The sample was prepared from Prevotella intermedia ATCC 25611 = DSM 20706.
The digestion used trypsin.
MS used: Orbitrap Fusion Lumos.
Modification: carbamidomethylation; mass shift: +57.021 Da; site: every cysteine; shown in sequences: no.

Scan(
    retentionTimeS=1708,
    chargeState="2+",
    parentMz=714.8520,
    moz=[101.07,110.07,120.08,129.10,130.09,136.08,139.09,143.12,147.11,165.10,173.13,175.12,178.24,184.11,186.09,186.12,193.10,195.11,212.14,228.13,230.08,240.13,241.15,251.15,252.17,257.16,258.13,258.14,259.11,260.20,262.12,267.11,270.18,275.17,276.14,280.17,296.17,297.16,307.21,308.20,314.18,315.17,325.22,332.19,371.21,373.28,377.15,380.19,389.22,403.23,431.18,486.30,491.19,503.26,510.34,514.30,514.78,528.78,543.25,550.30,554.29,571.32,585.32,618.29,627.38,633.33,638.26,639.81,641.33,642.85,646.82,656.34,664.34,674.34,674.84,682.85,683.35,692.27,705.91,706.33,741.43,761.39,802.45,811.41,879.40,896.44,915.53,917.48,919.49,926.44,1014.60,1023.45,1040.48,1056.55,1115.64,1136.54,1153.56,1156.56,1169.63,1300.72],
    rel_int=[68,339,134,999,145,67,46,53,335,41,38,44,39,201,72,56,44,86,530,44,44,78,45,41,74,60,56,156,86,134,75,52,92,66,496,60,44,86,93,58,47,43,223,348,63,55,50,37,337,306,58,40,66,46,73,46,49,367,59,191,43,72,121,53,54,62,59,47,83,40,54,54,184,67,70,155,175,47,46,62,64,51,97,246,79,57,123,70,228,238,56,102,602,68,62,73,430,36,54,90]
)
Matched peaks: [(147.11, "y1"), (275.17, "y2"), (332.19, "y3"), (403.23, "y4"), (550.30, "y5"), (664.34, "y6"), (811.41, "y7"), (926.44, "y8"), (1040.48, "y9"), (1153.56, "y10"), (641.33, "y11++"), (276.14, "b2"), (389.22, "b3"), (503.26, "b4"), (618.29, "b5"), (879.40, "b7"), (129.10, "y1-H2O"), (130.09, "y1-NH3"), (257.16, "y2-H2O"), (258.14, "y2-NH3"), (315.17, "y3-NH3"), (1023.45, "y9-NH3"), (212.14, "b2-CH4SO"), (258.13, "b2-H2O"), (259.11, "b2-NH3"), (325.22, "b3-CH4SO"), (371.21, "b3-H2O"), (554.29, "b5-CH4SO"), (682.85, "precursor-CH4SO++"), (706.33, "precursor-NH3++"), (186.09, "int GQ"), (228.13, "int IN"), (230.08, "int ND"), (262.12, "int FN"), (377.15, "int NDF"), (491.19, "int NDFN"), (101.07, "imm. Q"), (120.08, "imm. F"), (683.35, "precursor-CH4SO++ isotope")]
Rank 1: M(+15.99)KINDFNFAGQK
Est. probability: 99%
PTMs: oxidation on M1
Elemental formula: C63H97N17O19S
Theoretical neutral mass: 1427.6867 Da
Cleavages seen: 11 of 11
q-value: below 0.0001
Protein: Phosphoglycerate kinase (pgk, A0A2D3L615)
Protein positions: 1-12
Measured neutral mass: 1427.689 Da
Apparently also in the isolation window: KGQTVIYEHLLK/2 at m/z 714.91, with b2 186.12, y2 260.20, b3 314.18, y3 373.28, y4 510.34, b5 514.30, b6 627.38, y6 802.45, y7 915.53, b8 919.49, y8 1014.60, b9 1056.55, y9 1115.64, b10 1169.63, y11 1300.72